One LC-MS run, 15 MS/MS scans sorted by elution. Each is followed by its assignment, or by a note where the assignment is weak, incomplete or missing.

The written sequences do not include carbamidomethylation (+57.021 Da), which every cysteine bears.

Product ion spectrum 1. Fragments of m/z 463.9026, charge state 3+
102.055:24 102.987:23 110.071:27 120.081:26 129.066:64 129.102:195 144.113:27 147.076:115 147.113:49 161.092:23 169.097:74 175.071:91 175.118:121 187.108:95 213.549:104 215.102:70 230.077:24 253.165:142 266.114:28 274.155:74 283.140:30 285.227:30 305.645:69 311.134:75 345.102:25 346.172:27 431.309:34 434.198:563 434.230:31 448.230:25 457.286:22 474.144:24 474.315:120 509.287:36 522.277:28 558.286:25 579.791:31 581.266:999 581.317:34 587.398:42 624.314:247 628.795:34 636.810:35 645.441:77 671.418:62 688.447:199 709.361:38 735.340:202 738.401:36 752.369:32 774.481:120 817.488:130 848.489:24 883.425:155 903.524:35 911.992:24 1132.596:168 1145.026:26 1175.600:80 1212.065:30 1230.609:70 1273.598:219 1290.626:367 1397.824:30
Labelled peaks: 102.055: E immonium | 175.118: y1 | 187.108: a2 | 215.102: b2 | 345.102: internal-DDN | 457.286: y3-NH3 | 474.144: internal-DDNE | 474.315: y3 | 522.277: y8-NH3++ | 579.791: y9-NH3++ | 587.398: y4 | 636.810: y10-H2O++ | 671.418: y5-NH3 | 688.447: y5 | 817.488: y6 | 1175.600: y9 | 1273.598: y10-NH3 | 1290.626: y10
Proposed sequence: VDDNEETIK[Carbamyl]KR - 0.45; or VDDNEETIKK[Carbamyl]R - 0.45
The site of the modification is ambiguous.

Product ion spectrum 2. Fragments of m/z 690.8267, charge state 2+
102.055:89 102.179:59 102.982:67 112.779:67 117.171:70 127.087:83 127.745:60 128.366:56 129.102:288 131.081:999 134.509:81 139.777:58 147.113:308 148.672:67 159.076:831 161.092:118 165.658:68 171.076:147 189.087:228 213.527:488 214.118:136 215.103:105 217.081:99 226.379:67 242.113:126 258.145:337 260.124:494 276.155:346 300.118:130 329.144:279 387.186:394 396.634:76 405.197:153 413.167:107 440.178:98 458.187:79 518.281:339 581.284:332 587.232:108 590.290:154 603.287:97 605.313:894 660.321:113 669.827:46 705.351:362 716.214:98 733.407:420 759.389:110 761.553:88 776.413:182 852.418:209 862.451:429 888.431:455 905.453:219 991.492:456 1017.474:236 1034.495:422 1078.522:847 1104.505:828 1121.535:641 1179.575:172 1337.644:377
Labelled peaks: 102.055: E immonium | 129.102: y1-H2O | 131.081: a2 | 147.113: y1 | 159.076: b2 | 161.092: internal-TS-CO | 171.076: internal-TS-H2O | 189.087: internal-TS | 217.081: internal-SE | 242.113: b3-H2O | 258.145: y2-H2O | 260.124: b3 | 276.155: y2 | 329.144: b4-H2O | 387.186: y3-H2O | 405.197: y3 | 458.187: b5-H2O | 518.281: y4 | 587.232: b6-H2O | 605.313: y5 | 759.389: y6-NH3 | 776.413: y6 | 888.431: y7-NH3 | 905.453: y7 | 1017.474: y8-NH3 | 1034.495: y8 | 1104.505: y9-NH3 | 1121.535: y9
Proposed sequence: SATSEEK[Carbamyl]SLEEK - 0.90
Precursor mass error: -2.0 ppm
Matched intensity: 61%
Backbone bonds with an ion: 10 of 11
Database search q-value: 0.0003
Order not fixed by the main ion series: S1-A2

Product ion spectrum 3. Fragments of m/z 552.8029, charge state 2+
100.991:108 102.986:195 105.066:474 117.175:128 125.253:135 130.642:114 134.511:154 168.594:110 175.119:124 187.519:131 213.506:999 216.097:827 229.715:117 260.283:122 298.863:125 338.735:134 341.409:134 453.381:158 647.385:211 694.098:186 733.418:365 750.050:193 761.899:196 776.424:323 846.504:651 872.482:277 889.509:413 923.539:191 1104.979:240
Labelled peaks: 175.119: y1 | 216.097: b2 | 647.385: y5 | 776.424: y6 | 872.482: y7-NH3 | 889.509: y7
Proposed sequence: SQLETSLK[Carbamyl]R - 0.85
Precursor mass error: -2.0 ppm
Matched intensity: 29%
Backbone bonds with an ion: 4 of 8
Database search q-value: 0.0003
Order not fixed by the main ion series: S1-Q2, T5-K8

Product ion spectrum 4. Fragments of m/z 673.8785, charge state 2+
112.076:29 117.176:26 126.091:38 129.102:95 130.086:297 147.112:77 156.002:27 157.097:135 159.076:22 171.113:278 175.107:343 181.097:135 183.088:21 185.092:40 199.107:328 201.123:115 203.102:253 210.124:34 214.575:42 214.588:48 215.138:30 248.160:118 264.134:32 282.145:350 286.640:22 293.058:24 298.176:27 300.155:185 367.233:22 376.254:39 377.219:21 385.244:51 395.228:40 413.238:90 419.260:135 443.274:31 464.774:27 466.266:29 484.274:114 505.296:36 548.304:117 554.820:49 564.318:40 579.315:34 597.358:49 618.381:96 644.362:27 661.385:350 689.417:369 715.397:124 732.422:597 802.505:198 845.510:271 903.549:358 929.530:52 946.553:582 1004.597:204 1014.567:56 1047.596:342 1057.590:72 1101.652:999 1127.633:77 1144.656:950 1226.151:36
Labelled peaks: 129.102: y1-H2O | 130.086: y1-NH3 | 147.112: y1 | 171.113: internal-TP-CO | 175.107: a2 | 181.097: internal-TP-H2O | 185.092: b2-H2O | 199.107: internal-TP | 203.102: b2 | 215.138: internal-TL | 248.160: y2 | 282.145: b3-H2O | 300.155: b3 | 413.238: internal-PTTL | 419.260: y3 | 464.774: y8-H2O++ | 484.274: internal-PTTLA | 548.304: y4 | 564.318: y10-NH3++ | 597.358: internal-PTTLAL | 644.362: y5-NH3 | 661.385: y5 | 715.397: y6-NH3 | 732.422: y6 | 845.510: y7 | 929.530: y8-NH3 | 946.553: y8 | 1047.596: y9 | 1127.633: y10-NH3 | 1144.656: y10
Proposed sequence: TTPTTLALEK[Carbamyl]TK - 0.90
Precursor mass error: -2.1 ppm
Matched intensity: 66%
Backbone bonds with an ion: 10 of 11
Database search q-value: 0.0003
Order not fixed by the main ion series: none

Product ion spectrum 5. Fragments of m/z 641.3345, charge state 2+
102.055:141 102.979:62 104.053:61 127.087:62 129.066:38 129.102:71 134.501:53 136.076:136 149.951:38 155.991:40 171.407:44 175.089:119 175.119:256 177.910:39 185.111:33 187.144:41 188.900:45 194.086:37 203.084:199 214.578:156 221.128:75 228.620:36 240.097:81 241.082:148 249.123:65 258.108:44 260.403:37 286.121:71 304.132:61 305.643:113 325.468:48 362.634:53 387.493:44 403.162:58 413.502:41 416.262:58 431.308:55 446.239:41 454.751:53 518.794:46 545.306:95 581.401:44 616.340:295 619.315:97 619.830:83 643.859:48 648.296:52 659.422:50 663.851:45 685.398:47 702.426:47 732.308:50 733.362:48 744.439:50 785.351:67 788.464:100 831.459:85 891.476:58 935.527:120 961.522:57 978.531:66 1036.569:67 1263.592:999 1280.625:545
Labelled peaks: 102.055: E immonium | 104.053: M immonium | 175.089: a2 | 175.119: y1 | 203.084: b2 | 286.121: b3-H2O | 304.132: b3 | 685.398: y5-NH3 | 702.426: y5 | 831.459: y6 | 978.531: y7
Proposed sequence: MATFEIDKK[Carbamyl]R - 0.30; or MATFEIDK[Carbamyl]KR - 0.25
The site of the modification is ambiguous.

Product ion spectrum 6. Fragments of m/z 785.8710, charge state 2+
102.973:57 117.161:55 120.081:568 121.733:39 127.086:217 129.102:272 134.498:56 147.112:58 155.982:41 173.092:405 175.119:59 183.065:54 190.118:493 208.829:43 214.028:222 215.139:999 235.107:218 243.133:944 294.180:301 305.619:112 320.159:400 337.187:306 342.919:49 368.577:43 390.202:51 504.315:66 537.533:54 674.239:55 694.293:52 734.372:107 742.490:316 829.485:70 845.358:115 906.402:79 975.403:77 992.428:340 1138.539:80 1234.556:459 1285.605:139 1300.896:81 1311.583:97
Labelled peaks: 120.081: F immonium | 129.102: y1-H2O | 147.112: y1 | 215.139: a2 | 243.133: b2 | 294.180: y2 | 390.202: b3 | 906.402: y7-NH3
Proposed sequence: IEFSK[Acetyl]EQQEDFK isolated at M+1 - 0.25

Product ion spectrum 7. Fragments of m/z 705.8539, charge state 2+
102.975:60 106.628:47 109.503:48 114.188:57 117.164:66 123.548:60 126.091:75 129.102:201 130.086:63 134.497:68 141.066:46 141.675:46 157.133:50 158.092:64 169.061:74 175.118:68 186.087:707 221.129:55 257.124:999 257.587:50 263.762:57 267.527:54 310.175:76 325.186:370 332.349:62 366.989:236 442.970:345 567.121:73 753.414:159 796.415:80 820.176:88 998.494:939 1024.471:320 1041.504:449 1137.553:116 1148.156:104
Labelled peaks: 126.091: K(ac)-NH3 immonium | 129.102: y1-H2O | 130.086: y1-NH3 | 158.092: a2 | 169.061: b2-NH3 | 186.087: b2 | 257.124: b3 | 310.175: y2 | 1024.471: y8-NH3 | 1041.504: y8 | 1137.553: y9-NH3
Proposed sequence: ANAIN[Deamidated]MSDK[Acetyl]LYK - 0.35

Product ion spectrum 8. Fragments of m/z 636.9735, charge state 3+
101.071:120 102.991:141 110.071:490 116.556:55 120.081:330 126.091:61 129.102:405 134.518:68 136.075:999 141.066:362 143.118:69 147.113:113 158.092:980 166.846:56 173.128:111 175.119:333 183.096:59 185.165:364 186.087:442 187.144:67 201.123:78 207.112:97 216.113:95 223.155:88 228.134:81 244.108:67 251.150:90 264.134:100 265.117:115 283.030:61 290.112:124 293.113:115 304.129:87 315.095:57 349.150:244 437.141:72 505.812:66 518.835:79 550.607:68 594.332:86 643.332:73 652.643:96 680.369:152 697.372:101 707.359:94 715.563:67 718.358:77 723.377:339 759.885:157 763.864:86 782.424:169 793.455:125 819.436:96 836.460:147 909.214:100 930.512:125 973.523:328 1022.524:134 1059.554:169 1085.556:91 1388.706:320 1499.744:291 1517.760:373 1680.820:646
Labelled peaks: 110.071: H immonium | 120.081: F immonium | 136.075: Y immonium | 158.092: a2 | 173.128: internal-SL-CO | 175.119: y1 | 186.087: b2 | 201.123: internal-SL | 223.155: internal-HL-CO | 251.150: internal-HL | 265.117: internal-YE-CO | 293.113: internal-YE | 349.150: b3 | 594.332: y4 | 643.332: y10-NH3++ | 707.359: y11-H2O++ | 723.377: y5 | 819.436: y6-NH3 | 836.460: y6 | 973.523: y7
Proposed sequence: NAYEESLEHLETFK[Carbamyl]R - 0.85
Precursor mass error: -1.4 ppm
Matched intensity: 47%
Backbone bonds with an ion: 7 of 14
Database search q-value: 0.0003
Order not fixed by the main ion series: N1-A2, E4-E8, T12-K14

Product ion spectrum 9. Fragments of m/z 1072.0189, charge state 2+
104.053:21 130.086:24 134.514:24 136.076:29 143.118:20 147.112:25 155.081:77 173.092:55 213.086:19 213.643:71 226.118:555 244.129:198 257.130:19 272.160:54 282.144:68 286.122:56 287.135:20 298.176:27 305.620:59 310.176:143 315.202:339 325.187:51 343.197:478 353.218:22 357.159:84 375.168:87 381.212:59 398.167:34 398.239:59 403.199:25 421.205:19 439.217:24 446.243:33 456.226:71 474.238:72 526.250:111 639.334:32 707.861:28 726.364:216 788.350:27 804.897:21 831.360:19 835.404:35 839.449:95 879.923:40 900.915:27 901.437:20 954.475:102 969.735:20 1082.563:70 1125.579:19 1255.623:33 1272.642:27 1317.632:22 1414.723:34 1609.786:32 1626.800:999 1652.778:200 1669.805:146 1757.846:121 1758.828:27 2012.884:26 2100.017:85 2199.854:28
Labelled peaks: 104.053: M immonium | 130.086: y1-NH3 | 136.076: Y immonium | 147.112: y1 | 155.081: b2-H2O | 173.092: b2 | 213.086: internal-PD | 226.118: b3-H2O | 244.129: b3 | 272.160: internal-TAV | 287.135: internal-K[Carbamyl]D | 310.176: y2 | 315.202: a4 | 325.187: b4-H2O | 343.197: b4 | 398.167: internal-PDGQ | 403.199: internal-TAVM | 421.205: y3-H2O | 439.217: y3 | 446.243: a5 | 456.226: b5-H2O | 474.238: b5 | 526.250: y4 | 639.334: y5 | 726.364: y6 | 835.404: y14++ | 839.449: y7 | 954.475: y8 | 1125.579: y9 | 1255.623: y10-NH3 | 1272.642: y10 | 1652.778: y14-NH3 | 1669.805: y14
Proposed sequence: ATAVMPDGQFK[Carbamyl]DISLSEYK - 0.90
Precursor mass error: -3.3 ppm
Matched intensity: 60%
Backbone bonds with an ion: 14 of 18
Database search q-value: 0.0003
Order not fixed by the main ion series: A1-T2, P6-Q9

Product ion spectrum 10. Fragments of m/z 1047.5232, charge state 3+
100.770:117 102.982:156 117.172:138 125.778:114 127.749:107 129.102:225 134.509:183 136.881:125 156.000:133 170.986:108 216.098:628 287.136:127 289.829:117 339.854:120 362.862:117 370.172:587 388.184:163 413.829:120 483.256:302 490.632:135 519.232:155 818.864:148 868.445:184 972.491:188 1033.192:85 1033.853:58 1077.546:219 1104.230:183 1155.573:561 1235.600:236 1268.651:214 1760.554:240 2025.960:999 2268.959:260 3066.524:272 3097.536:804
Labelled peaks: 129.102: y1-H2O | 216.098: b2 | 287.136: b3 | 370.172: b4-H2O | 388.184: b4 | 483.256: b5-H2O | 1077.546: y20++ | 1155.573: y10 | 1268.651: y11 | 2025.960: y19
Proposed sequence: NTATIK[Acetyl]WEKPESDGGSKITGYVVEMQTK isolated at M+1 - 0.85
Matched intensity: 47%
Backbone bonds with an ion: 7 of 27
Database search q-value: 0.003
Order not fixed by the main ion series: N1-T2, I5-E8, P10-K17, T19-K28

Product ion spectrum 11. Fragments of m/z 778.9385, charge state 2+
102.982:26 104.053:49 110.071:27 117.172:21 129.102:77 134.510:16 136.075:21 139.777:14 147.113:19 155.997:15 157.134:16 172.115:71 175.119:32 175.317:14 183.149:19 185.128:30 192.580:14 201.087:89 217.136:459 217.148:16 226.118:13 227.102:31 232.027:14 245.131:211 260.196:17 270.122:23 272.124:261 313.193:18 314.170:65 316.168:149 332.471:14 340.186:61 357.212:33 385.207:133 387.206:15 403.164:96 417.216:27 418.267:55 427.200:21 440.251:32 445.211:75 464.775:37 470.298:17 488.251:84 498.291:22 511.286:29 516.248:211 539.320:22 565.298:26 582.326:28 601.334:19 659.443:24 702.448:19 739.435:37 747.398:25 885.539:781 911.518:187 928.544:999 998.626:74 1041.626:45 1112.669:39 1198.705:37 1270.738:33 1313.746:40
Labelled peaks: 104.053: M immonium | 129.102: y1-H2O | 147.113: y1 | 157.134: internal-IA-CO | 185.128: internal-IA | 201.087: internal-AE | 217.136: a2 | 227.102: internal-PE | 245.131: b2 | 260.196: y2 | 272.124: internal-AEA | 314.170: internal-IAE | 316.168: b3 | 340.186: internal-IPE | 385.207: internal-IAEA | 417.216: a4 | 418.267: y4 | 427.200: b4-H2O | 445.211: b4 | 464.775: y8++ | 488.251: a5 | 511.286: internal-PELK[Carbamyl] | 516.248: b5 | 582.326: internal-PELK[Carbamyl]A | 702.448: y6 | 911.518: y8-NH3 | 928.544: y8 | 1041.626: y9 | 1112.669: y10
Proposed sequence: MIAEAIPELK[Carbamyl]ASIK - 0.90
Precursor mass error: -1.2 ppm
Matched intensity: 67%
Backbone bonds with an ion: 9 of 13
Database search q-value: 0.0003
Order not fixed by the main ion series: M1-I2, P7-E8, L9-K10, A11-S12

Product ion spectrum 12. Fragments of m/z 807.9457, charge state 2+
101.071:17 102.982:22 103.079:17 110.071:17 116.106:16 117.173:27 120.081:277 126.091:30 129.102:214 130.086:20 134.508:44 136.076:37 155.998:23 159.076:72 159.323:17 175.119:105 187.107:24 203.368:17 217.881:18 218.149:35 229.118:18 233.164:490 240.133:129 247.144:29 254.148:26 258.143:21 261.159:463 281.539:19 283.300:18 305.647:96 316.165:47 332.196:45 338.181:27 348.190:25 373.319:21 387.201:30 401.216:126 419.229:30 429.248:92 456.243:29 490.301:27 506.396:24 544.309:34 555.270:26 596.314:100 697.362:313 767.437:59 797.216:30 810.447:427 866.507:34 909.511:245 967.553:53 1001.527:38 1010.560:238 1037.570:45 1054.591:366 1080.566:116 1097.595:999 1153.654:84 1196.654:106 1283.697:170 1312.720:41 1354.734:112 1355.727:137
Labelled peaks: 120.081: F immonium | 136.076: Y immonium | 159.076: internal-AS | 175.119: y1 | 187.107: internal-SV | 233.164: a2 | 240.133: internal-ASV-H2O | 258.143: internal-ASV | 261.159: b2 | 332.196: b3 | 338.181: y2 | 401.216: b4-H2O | 419.229: b4 | 596.314: y4 | 697.362: y5 | 810.447: y6 | 909.511: y7 | 1010.560: y8 | 1080.566: y9-NH3 | 1097.595: y9 | 1196.654: y10 | 1283.697: y11 | 1354.734: y12 | 1355.727: y12 isotope
Proposed sequence: FLASVSTVLTSK[Carbamyl]YR - 0.45; or FIASVSTVLTSK[Carbamyl]YR - 0.45
Leucine and isoleucine cannot be told apart here.

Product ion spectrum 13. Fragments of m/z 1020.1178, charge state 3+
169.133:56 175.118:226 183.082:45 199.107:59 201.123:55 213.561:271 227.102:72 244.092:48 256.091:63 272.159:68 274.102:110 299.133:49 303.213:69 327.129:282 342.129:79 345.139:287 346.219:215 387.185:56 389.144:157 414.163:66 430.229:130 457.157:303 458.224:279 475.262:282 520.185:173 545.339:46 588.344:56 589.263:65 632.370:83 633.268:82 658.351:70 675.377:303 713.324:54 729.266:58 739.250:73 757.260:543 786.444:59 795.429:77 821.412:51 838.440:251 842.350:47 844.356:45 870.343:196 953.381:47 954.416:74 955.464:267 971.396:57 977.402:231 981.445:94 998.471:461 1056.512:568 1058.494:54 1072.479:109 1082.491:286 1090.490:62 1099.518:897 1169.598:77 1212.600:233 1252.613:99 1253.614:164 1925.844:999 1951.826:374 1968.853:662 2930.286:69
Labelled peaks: 175.118: y1 | 199.107: internal-PE-CO | 201.123: internal-SI | 227.102: internal-PE | 244.092: internal-GGE | 256.091: b3-H2O | 272.159: internal-SAI | 274.102: b3 | 327.129: b4-H2O | 342.129: internal-PED | 345.139: b4 | 346.219: y2 | 387.185: internal-DSAI | 389.144: internal-SWD | 430.229: a5 | 457.157: internal-PEDD | 458.224: b5 | 475.262: y3 | 520.185: internal-MSWD | 588.344: y4 | 589.263: b6 | 658.351: y5-NH3 | 675.377: y5 | 821.412: y6-NH3 | 838.440: y6 | 844.356: b8-H2O | 977.402: b9 | 981.445: y7-NH3 | 998.471: y7 | 1072.479: b10-H2O | 1082.491: y8-NH3 | 1090.490: b10 | 1099.518: y8 | 1212.600: y9 | 1951.826: y17-NH3 | 1968.853: y17
Proposed sequence: ADSAIMSWDIPEDDGGGEITCYSIEK[Carbamyl]R - 0.90
Precursor mass error: -0.5 ppm
Matched intensity: 62%
Backbone bonds with an ion: 15 of 26
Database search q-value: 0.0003
Order not fixed by the main ion series: A1-S3, S7-D9, P11-E18

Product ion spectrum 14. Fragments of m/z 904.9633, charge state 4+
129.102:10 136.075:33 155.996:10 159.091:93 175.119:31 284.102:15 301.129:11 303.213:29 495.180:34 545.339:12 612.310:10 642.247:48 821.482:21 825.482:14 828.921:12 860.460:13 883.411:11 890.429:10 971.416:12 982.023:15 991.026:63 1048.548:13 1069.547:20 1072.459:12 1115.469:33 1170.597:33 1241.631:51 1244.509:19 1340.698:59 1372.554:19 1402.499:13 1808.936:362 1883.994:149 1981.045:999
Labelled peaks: 136.075: Y immonium | 159.091: W immonium | 175.119: y1 | 301.129: internal-WN | 303.213: y2 | 545.339: y4 | 821.482: y6 | 828.921: y15-NH3++ | 982.023: y18-H2O++ | 991.026: y18++ | 1883.994: y17 | 1981.045: y18
Proposed sequence: VTGVTAEK[Acetyl]CYLAWNPPLQDGGASISHYIIEKR isolated at M+1 - 0.40; or VTGVTAEK[Acetyl]CYLAWN[Deamidated]PPLQDGGASISHYIIEKR - 0.15
Deamidation and a 13C precursor both add about 1 Da.

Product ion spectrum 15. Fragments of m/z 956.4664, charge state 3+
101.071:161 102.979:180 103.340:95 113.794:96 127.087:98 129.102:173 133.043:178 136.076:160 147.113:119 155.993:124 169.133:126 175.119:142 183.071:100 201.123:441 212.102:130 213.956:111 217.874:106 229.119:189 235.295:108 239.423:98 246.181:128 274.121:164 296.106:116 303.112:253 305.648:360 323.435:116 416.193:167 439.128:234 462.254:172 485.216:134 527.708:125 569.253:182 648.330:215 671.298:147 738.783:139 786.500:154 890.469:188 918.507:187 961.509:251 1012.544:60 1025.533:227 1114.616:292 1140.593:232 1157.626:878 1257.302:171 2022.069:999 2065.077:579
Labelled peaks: 101.071: Q immonium | 129.102: y1-H2O | 133.043: C(cam) immonium | 136.076: Y immonium | 147.113: y1 | 201.123: a2 | 229.119: b2 | 246.181: y2 | 439.128: internal-CYD | 462.254: y4 | 569.253: b5-H2O | 648.330: y5 | 890.469: y7 | 961.509: y8 | 1140.593: y10-NH3 | 1157.626: y10
Proposed sequence: DLQTEASLDSVLCYDPVAAK[Carbamyl]WSEVK - 0.40

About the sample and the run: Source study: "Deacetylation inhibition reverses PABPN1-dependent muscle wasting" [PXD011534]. The sample was sourced from Mus musculus. Muscle protein reduced (DTT), alkylated (IAA), trypsin-digested; acetyl-lysine peptides enriched with PTMScan immunoaffinity beads, C18 cleanup; one-hour gradient on Q Exactive HF, technical duplicates. Conditions of this sample: genotype: PABPN1 knockdown (shRNA); extract: acetyl-lysine peptide enrichment. Protein cleavage by trypsin.